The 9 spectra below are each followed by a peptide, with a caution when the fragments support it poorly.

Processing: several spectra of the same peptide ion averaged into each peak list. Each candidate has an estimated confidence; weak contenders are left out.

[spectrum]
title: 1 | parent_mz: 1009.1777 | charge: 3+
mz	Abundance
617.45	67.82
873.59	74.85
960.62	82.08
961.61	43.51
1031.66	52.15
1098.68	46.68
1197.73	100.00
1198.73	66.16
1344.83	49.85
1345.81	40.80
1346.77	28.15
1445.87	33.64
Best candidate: ELISAIDREAVFTYAEDAASGSLPLMQK [0.90]
Chemical formula: C133H213N33O45S
Matched intensity: 90%
Stretches of unproven order: E1-A10, Y14-A15, E16-A18, G21-K28
Explained peaks: 873.59 [y8] | 960.62 [y9] | 1031.66 [y10] | 1346.77 [y13] | 1098.68 [b10] | 1197.73 [b11] | 1344.83 [b12] | 1445.87 [b13] | 961.61 [y9 M+1] | 1198.73 [b11 M+1] | 1345.81 [b12 M+1]

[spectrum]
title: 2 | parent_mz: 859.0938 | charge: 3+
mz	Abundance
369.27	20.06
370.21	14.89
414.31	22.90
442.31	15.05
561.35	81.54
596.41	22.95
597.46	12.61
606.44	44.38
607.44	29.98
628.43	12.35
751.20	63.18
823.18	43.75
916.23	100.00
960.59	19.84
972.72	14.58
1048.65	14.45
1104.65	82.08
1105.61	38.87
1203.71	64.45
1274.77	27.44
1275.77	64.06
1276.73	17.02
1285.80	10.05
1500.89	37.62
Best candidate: DGQISLMGEGSPSIVGSLTGKPSDSR [0.90]
Chemical formula: C106H179N31O41S
Matched intensity: 68%
Stretches of unproven order: D1-I4, S5-M7, G8-E9, G10-S11, P12-I14, G16-S17, L18-K21, P22-R26
Explained peaks: 561.35 [y5] | 960.59 [y9] | 1104.65 [y11] | 1203.71 [y12] | 1500.89 [y15] | 751.20 [y15²⁺] | 823.18 [y17²⁺] | 916.23 [y19²⁺] | 414.31 [b4] | 972.72 [y20-H2O²⁺] | 596.41 [b6-H2O] | 1105.61 [y11 M+1]

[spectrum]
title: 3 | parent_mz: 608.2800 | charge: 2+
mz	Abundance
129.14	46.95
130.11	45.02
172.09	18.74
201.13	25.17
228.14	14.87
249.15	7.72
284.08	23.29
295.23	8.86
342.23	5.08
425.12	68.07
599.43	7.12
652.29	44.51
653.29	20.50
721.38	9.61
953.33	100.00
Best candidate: DFDVSLNYDK [0.90]
Chemical formula: C54H78N12O20
Matched intensity: 67%
Stretches of unproven order: D1-F2, D3-S5, L6-N7, Y8-K10
Explained peaks: 425.12 [y3] | 652.29 [y5] | 953.33 [y8] | 129.14 [y1-H2O] | 721.38 [y6-H2O] | 599.43 [parent-H2O²⁺] | 653.29 [y5 M+1]

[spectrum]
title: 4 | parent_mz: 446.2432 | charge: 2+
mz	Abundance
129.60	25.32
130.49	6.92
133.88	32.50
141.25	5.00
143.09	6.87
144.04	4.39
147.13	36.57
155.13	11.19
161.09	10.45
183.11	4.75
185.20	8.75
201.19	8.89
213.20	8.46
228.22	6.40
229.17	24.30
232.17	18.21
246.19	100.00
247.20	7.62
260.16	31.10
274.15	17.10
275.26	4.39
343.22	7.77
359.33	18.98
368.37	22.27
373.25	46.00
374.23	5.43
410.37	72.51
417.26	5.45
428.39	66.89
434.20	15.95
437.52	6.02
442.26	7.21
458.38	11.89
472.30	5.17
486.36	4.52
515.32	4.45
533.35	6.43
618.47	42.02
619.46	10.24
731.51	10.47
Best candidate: C[Carbamidomethyl]LC[Carbamidomethyl]VLVK [0.99]
Chemical formula: C38H70N10O10S2
Matched intensity: 42%
Stretches of unproven order: L5-V6
Explained peaks: 147.13 [y1] | 359.33 [y3] | 458.38 [y4] | 618.47 [y5] | 731.51 [y6] | 274.15 [b2] | 434.20 [b3] | 533.35 [b4] | 228.22 [y2-H2O] | 229.17 [y2-NH3] | 515.32 [b4-H2O] | 246.19 [y2 or a2] | 437.52 [parent-H2O²⁺] | 619.46 [y5 M+1]

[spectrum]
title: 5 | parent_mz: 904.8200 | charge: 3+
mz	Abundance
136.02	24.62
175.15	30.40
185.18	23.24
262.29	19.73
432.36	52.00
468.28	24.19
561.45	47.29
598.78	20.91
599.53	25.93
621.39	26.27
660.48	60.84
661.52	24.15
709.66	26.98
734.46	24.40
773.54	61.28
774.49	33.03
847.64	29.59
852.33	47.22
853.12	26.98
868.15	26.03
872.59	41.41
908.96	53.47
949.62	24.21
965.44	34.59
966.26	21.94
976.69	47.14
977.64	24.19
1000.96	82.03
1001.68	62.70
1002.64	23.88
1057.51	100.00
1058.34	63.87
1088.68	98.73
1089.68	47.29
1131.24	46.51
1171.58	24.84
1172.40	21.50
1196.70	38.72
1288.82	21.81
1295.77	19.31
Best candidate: ELQHLLLEYGVESISEVLVEGLSR [0.99]
Chemical formula: C121H198N30O40
Matched intensity: 60%
Stretches of unproven order: E1-Q3, H4-L5, Y9-G10, S13-I14, G21-L22
Explained peaks: 175.15 [y1] | 262.29 [y2] | 432.36 [y4] | 561.45 [y5] | 660.48 [y6] | 773.54 [y7] | 872.59 [y8] | 1001.68 [y9] | 1088.68 [y10] | 1288.82 [y12] | 709.66 [y13²⁺] | 1171.58 [y21²⁺] | 621.39 [b5] | 734.46 [b6] | 847.64 [b7] | 976.69 [b8] | 1196.70 [b10] | 598.78 [b10²⁺] | 1295.77 [b11] | 136.02 [imm Y] | 661.52 [y6 M+1] | 774.49 [y7 M+1] | 977.64 [b8 M+1] | 1002.64 [y9 M+1] | 1089.68 [y10 M+1]

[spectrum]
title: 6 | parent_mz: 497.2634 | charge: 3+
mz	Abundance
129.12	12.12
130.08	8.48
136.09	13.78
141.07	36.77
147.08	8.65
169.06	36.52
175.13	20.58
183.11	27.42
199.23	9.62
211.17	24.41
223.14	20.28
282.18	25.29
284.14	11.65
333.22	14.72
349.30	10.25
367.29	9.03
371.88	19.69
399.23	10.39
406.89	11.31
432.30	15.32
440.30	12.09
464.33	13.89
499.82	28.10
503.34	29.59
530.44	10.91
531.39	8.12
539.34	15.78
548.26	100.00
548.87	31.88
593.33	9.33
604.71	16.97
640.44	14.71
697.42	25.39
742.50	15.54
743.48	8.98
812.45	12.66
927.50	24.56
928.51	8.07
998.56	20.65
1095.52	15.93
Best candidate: APIIPADN[Deamidated]GHAVSAR [0.99]
Chemical formula: C64H104N20O21
Matched intensity: 66%
Stretches of unproven order: A1-P2, S13-A14
Explained peaks: 175.13 [y1] | 333.22 [y3] | 432.30 [y4] | 503.34 [y5] | 640.44 [y6] | 697.42 [y7] | 349.30 [y7²⁺] | 812.45 [y8] | 406.89 [y8²⁺] | 927.50 [y9] | 998.56 [y10] | 499.82 [y10²⁺] | 1095.52 [y11] | 548.26 [y11²⁺] | 604.71 [y12²⁺] | 169.06 [b2] | 282.18 [b3] | 539.34 [y11-H2O²⁺] | 141.07 [a2] | 367.29 [a4] | 464.33 [y9²⁺ or a5] | 928.51 [y9 M+1]

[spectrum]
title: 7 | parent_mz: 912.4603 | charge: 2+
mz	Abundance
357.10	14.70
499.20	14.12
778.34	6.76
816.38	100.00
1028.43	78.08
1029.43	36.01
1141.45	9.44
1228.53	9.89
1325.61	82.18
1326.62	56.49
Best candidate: AAVEQPSLPDPSSLEQR [0.90]
Chemical formula: C77H126N22O29
Matched intensity: 96%
Stretches of unproven order: A1-Q5, P9-D10, P11-R17
Explained peaks: 816.38 [y7] | 1028.43 [y9] | 1141.45 [y10] | 1228.53 [y11] | 1325.61 [y12] | 499.20 [b5] | 778.34 [b8-H2O] | 1029.43 [y9 M+1] | 1326.62 [y12 M+1]

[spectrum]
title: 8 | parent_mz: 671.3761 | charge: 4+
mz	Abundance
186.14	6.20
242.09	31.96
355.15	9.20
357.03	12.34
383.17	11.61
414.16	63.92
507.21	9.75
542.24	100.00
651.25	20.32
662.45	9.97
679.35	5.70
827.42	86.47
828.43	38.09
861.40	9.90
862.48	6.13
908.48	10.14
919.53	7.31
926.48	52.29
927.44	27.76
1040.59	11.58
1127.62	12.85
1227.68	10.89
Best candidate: AEVYATLLGALQGPATSLVATLQAPAR [0.60]
Explained peaks: 414.16 [y4] | 542.24 [y5] | 827.42 [y8] | 926.48 [y9] | 1227.68 [y12] | 861.40 [b8] | 908.48 [y9-H2O] | 919.53 [b19-H2O²⁺] | 828.43 [y8 M+1] | 862.48 [b8 M+1] | 927.44 [y9 M+1]

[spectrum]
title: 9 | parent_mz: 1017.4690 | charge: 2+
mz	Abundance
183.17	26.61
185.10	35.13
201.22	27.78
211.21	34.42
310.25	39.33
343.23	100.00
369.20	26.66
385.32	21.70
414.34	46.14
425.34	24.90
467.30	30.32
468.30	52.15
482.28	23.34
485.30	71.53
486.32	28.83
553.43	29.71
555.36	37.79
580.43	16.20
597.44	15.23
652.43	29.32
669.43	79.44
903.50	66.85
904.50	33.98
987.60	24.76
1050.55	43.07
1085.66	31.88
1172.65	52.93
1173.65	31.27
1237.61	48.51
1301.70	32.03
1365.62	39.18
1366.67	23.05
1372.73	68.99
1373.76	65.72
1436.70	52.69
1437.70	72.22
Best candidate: AAINDIAESVM[Oxidation]SFNMNYK [0.90]
Chemical formula: C87H136N22O30S2
Matched intensity: 43%
Stretches of unproven order: A1-D5, E8-V10, S12-N14, M15-N16, Y17-K18
Explained peaks: 310.25 [y2] | 555.36 [y4] | 903.50 [y7] | 1050.55 [y8] | 1365.62 [y11] | 1436.70 [y12] | 485.30 [b5] | 467.30 [b5-H2O] | 468.30 [b5-NH3] | 580.43 [b6-H2O] | 652.43 [b7-NH3] | 669.43 [y5 or b7] | 486.32 [b5 M+1] | 904.50 [y7 M+1] | 1366.67 [y11 M+1]

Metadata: The sample analysed here came from Zea mays. Fragmentation | HCD. Expect fragment mass errors of up to 0.5 m/z.